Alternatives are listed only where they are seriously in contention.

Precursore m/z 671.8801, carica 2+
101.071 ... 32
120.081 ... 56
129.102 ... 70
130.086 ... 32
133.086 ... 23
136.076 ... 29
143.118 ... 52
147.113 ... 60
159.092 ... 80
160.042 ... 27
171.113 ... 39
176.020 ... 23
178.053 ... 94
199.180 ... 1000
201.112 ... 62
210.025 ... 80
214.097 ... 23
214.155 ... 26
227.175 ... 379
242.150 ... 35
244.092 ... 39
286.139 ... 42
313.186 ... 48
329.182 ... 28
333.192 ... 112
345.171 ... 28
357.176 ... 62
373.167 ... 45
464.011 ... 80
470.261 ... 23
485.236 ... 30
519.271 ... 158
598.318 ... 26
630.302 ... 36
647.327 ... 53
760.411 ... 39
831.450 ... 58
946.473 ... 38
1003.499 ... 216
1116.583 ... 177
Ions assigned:
| m/z | ion |
|---|---|
| 147.113 | y1 |
| 333.192 | y2 |
| 519.271 | y3 |
| 647.327 | y4 |
| 760.411 | y5 |
| 831.450 | y6 |
| 946.473 | y7 |
| 1003.499 | y8 |
| 1116.583 | y9 |
| 227.175 | b2 |
| 129.102 | y1-18 |
| 130.086 | y1-17 |
| 630.302 | y4-17 |
| 199.180 | a2 |
| 143.118 | internal-IG-28 |
| 171.113 | internal-IG |
| 214.155 | internal-LQ-28 |
| 242.150 | internal-LQ |
| 244.092 | internal-GDA |
| 286.139 | internal-IGD |
| 313.186 | internal-ALQ |
| 345.171 | internal-WW-28 |
| 357.176 | internal-IGDA |
| 373.167 | internal-WW |
| 101.071 | imm(Q) |
| 159.092 | imm(W) |
Hits:
* LIIGDALQWWK (confidence 99%)
Mods: none; Molecular formula: C66H99N15O15; Error: +0.8 ppm; Stretches of unproven order: none

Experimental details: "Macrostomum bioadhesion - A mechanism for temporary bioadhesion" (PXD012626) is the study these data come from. The sample originates from Macrostomum lignano. The sample: strain: DV1; material: adhesive footprints. Digestion was done with trypsin. MS instrument: Q Exactive | fragmentation: HCD.